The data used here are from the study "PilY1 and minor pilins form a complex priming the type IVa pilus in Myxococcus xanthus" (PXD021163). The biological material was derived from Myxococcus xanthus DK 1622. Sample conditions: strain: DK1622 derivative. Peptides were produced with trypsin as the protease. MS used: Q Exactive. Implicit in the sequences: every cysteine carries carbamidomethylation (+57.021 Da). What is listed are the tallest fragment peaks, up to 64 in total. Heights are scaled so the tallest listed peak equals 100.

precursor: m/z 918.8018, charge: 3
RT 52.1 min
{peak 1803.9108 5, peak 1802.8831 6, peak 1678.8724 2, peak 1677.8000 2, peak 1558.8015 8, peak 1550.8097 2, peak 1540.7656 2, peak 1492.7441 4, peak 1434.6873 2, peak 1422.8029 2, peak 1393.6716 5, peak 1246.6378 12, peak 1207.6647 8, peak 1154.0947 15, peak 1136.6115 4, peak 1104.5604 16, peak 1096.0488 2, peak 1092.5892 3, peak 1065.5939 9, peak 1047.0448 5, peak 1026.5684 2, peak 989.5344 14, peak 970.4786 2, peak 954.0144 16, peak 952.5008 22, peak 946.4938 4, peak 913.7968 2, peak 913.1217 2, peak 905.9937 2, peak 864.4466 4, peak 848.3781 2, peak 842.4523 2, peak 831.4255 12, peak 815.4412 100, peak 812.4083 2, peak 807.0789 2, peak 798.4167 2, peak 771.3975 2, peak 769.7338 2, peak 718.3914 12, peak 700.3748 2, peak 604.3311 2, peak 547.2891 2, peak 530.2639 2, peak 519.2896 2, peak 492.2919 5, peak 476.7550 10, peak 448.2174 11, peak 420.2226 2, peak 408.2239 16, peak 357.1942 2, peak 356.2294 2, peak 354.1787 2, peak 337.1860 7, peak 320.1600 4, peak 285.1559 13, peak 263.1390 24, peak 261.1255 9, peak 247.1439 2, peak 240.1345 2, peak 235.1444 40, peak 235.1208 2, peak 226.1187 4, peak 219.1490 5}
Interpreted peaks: {"235.12": "internal HP", "235.14": "a2", "263.14": "b2", "285.16": "internal VGQ", "320.16": "b3", "357.19": "internal PMK", "408.22": "y7(2+)", "420.22": "a4", "448.22": "b4", "476.76": "y8(2+)", "492.29": "y4", "519.29": "a5", "530.26": "b5-17", "547.29": "b5", "604.33": "y11(2+)", "700.37": "y6-18", "718.39": "y6", "798.42": "y7-17", "815.44": "y7", "831.43": "y23(3+)", "848.38": "b8", "864.45": "y24(3+)", "913.12": "precursor-17(3+)", "952.50": "y8", "954.01": "y17(2+)", "970.48": "b18(2+)", "989.53": "y18(2+)", "1047.04": "y19(2+)", "1065.59": "y9", "1096.05": "y20-17(2+)", "1104.56": "y20(2+)", "1136.61": "y10", "1154.09": "y21(2+)", "1207.66": "y11", "1246.64": "y23(2+)", "1550.81": "y14", "1802.88": "b17"}
Ranking:
1) YVGQVDDAPMKETIAALHPPEGFLR (confidence 0.99)
Modifications: none
Theoretical neutral mass: 2753.3847 Da
Explained intensity: 82%
Cleavages seen: 16 of 24
Source protein: Lipoprotein (MXAN_2722, Q1D8T4)
Location: 168-192
Protein's organism: Myxococcus xanthus
Measured neutral mass: 2753.384 Da
Order not shown by the fragments: P9-K11, E12-I14, P20-E21, G22-R25